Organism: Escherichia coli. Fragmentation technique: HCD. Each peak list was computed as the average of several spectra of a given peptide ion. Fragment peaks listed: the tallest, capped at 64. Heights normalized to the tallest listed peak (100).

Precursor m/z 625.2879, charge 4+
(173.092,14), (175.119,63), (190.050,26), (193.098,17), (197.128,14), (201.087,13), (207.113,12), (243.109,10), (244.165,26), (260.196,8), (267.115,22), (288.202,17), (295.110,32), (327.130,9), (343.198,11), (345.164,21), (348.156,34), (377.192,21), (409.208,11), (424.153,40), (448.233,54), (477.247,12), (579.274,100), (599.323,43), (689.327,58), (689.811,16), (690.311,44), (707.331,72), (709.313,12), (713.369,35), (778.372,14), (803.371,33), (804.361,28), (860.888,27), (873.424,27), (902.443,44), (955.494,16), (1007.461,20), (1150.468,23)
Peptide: IGNQAVHEYHNDLNDAQMC[+57.0215]LR (strong, 90%)
Mods: carbamidomethylation on C19
Elemental formula: C103H160N34O35S2
Calculated monoisotopic mass: 2497.1227 Da
From protein: Type I restriction enzyme EcoKI endonuclease subunit (hsdR, P08956)
Taxon: Escherichia coli
Fragment annotation:
579.274 → y4
707.331 → y5
175.119 → y1
448.233 → y3
690.311 → y5-NH3
803.371 → b14²⁺
860.888 → b15²⁺
288.202 → y2
689.811 → b12²⁺
778.372 → y6
243.109 → int. NQ